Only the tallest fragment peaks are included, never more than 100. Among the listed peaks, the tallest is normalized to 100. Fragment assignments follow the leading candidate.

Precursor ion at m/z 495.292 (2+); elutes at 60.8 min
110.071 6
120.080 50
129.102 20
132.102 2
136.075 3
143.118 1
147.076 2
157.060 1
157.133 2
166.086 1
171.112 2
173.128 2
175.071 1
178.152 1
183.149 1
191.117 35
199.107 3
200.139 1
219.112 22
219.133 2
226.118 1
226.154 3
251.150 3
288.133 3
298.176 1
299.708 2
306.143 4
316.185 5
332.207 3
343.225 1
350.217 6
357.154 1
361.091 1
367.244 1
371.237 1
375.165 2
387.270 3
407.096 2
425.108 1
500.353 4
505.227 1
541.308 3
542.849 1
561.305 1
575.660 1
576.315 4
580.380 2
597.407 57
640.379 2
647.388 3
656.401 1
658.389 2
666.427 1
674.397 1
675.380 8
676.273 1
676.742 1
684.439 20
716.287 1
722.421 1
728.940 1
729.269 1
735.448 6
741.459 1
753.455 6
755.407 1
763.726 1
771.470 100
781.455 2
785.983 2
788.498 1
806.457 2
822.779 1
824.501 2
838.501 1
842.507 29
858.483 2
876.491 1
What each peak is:
132.102 → y1
387.270 → y3
500.353 → y4
597.407 → y5
684.439 → y6
771.470 → y7
842.507 → y8
219.112 → b2
306.143 → b3
858.483 → b8
580.380 → y5-NH3
666.427 → y6-H2O
753.455 → y7-H2O
824.501 → y8-H2O
288.133 → b3-H2O
375.165 → b4-H2O
191.117 → a2
147.076 → internal-SS-CO
157.060 → internal-SS-H2O
175.071 → internal-SS
298.176 → internal-SPL
367.244 → internal-PLR
120.080 → immonium F
Likeliest peptide: FASSPLRVL (prob. 99%)
Mods: none | Chemical formula: C46H76N12O12 | Monoisotopic mass: 988.5706 Da | Explained intensity: 73% | Measured neutral mass: 988.569 Da | Order not shown by the fragments: R7-V8
Looks chimeric with: HLVPEVPTV (2+), giving y2 219.133, b2 251.150, y3 316.185, b3 350.217, b5 576.315, b6 675.380

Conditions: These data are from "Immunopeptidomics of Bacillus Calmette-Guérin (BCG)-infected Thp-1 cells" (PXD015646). The workflow contained no protease digestion step. Instrument = Orbitrap Fusion Lumos.